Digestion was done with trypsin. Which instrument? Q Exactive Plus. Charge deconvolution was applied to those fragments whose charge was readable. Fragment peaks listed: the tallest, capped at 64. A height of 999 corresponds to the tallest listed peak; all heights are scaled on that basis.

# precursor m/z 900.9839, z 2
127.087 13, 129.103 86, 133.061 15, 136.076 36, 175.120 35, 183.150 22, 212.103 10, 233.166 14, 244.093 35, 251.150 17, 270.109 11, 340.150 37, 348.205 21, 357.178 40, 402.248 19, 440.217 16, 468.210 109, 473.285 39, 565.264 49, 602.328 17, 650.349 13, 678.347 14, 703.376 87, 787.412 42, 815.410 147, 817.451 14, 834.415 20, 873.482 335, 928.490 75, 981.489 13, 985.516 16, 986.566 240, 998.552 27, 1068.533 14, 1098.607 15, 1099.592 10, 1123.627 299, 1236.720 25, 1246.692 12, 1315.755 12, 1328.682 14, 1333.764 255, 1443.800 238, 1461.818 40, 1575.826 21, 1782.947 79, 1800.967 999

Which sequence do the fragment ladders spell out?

Precursor at m/z 900.9839 and 2+, hence neutral mass 1799.953 Da.

y series, read from the C-terminus, beginning at water plus a proton (19.018):
y1 175.120: +156.102 = R
y(n) 402.248: +227.128 = maybe A + R, or L/I + N, or Q + V; order not shown
y(n) 473.285: +71.037 = A
y(n) 602.328: +129.043 = E
y(n) 703.376: +101.048 = T
y(n) 873.482: +170.106 = maybe A + V, or G + L/I; order not shown
y(n) 986.566: +113.084 = L/I
y(n) 1123.627: +137.061 = H
y(n) 1236.720: +113.093 = L/I
y(n) 1333.764: +97.044 = P
y(n) 1461.818: +128.054 = Q
The whole peptide (MH+) lies 339.14 above the last y ion, matching a gap of unknown composition

b ladder from the N-terminus, baseline proton = 1.007:
b(n) 340.150: +339.143 = a gap of unknown composition
b(n) 468.210: +128.060 = Q
b(n) 565.264: +97.054 = P
b(n) 678.347: +113.083 = L/I
b(n) 815.410: +137.063 = H
b(n) 928.490: +113.080 = L/I
b(n) 985.516: +57.026 = G
b(n) 1098.607: +113.091 = L/I
b(n) 1328.682: +230.075 = maybe E + T; order not shown

That gives {339.143}QPLHLGLTEA{227.128}R; these steps do not settle the rest. Read L as L or I.

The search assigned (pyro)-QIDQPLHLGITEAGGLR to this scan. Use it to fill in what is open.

The gap of 339.143 is (pyro)-QID, calculated 339.143.
The gap of 227.128 is GGL, calculated 227.127.
Peptide mass: 1799.953 Da (calculated).

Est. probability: 0.99
Annotation:
- precursor+, 1800.967
- y9+, 873.482
- y11+, 1123.627
- y13+, 1333.764
- y10+, 986.566
- y14-H2O+, 1443.800
- b7+, 815.410
- b4+, 468.210
- y7+, 703.376
- b8+, 928.490
- b5+, 565.264
- a7+, 787.412
- internal IDQ, 357.178
- y14+, 1461.818
- y5+, 473.285
- b3+, 340.150
- internal DQ, 244.093
- y1+, 175.120
- y12+, 1236.720
- internal PLH, 348.205
- y4+, 402.248
- internal LH, 251.150
- y6+, 602.328
- b9+, 985.516
- a4+, 440.217
- b10+, 1098.607
- b12+, 1328.682
- b6+, 678.347
- a6+, 650.349
- y13-H2O+, 1315.755
- b10+ isotope, 1099.592